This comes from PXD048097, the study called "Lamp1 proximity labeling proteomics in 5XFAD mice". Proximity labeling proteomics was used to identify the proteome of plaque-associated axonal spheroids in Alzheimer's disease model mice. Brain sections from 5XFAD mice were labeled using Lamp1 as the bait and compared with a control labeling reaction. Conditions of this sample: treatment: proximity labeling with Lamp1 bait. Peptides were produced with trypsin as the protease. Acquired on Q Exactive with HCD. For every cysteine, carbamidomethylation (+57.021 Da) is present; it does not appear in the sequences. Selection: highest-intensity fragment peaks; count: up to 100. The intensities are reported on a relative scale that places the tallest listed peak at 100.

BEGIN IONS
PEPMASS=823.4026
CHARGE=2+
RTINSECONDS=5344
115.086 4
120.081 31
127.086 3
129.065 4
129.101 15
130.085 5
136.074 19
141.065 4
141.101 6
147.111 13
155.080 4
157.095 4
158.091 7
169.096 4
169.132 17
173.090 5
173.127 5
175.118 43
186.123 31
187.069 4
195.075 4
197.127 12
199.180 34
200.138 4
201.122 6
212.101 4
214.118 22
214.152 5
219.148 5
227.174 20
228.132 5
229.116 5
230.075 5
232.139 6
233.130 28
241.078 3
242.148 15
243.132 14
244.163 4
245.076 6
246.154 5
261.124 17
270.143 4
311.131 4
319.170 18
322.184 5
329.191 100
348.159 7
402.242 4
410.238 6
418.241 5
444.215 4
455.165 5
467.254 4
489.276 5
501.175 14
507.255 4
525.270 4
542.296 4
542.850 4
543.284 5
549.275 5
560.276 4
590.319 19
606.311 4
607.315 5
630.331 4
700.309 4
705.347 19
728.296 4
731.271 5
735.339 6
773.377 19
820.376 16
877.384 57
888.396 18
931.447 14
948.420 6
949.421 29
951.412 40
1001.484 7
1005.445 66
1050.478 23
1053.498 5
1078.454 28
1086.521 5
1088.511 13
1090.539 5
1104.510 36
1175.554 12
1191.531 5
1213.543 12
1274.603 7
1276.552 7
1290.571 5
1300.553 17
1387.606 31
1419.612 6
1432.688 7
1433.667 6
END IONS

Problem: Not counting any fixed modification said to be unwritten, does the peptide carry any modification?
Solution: None to report.

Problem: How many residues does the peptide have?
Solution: Number of residues: 15.

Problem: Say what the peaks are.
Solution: y1-NH3 = 158.091, y1 = 175.118, a2 = 199.180, b2 = 227.174, y2 = 232.139, y3 = 329.191, y4 = 444.215, y5-H2O = 525.270, y5 = 543.284, y7 = 773.377, y8 = 888.396, y9 = 1001.484, y10 = 1088.511, y11 = 1175.554, y12 = 1290.571, y13 = 1419.612

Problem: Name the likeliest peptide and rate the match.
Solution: LLEDSSLDTEVDPGR, probability 99%